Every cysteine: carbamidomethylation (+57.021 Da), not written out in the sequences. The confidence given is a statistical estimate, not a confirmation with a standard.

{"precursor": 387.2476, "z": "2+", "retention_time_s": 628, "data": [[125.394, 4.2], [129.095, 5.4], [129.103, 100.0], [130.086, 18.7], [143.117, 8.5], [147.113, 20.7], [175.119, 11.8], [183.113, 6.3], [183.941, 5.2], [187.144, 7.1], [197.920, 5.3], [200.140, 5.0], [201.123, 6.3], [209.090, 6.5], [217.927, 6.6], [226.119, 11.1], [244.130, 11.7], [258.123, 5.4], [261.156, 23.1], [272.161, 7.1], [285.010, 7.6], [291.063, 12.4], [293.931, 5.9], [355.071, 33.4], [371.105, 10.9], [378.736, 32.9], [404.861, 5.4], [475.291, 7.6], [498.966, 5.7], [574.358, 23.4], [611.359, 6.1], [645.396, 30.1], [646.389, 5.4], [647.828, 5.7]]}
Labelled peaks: 147.113: y1 +K, 261.156: y2 +N, 475.291: y4 +TI, 574.358: y5 +V, 645.396: y6 +A, 200.140: b2 +KA, 129.103: y1-18, 130.086: y1-17, 244.130: y2-17, 183.113: b2-17, 378.736: prec-17^2, 272.161: internal-AVT
Hits:
* KAVTINK: secure
Mods: none
Bonds covered: 5 of 6
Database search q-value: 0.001
Protein: Small ribosomal subunit protein uS15 (rps13, Q54PH8)
Location: 94-100
Taxon: Dictyostelium discoideum
Residues whose order the peaks leave open: T4-I5

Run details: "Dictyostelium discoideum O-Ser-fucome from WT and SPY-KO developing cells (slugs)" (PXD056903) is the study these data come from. Sample organism: Dictyostelium discoideum. Anti-FOS antibody bead immunoprecipitation from CHAPS lysate, elution with methylfucoside in urea, reduction, alkylation, LysC/trypsin digestion, C18 cleanup; nanoLC 75 min gradient, Q Exactive Plus, stepped HCD, top 20. Proteolysis: trypsin. Spectra were acquired by HCD fragmentation; the instrument was Q Exactive Plus.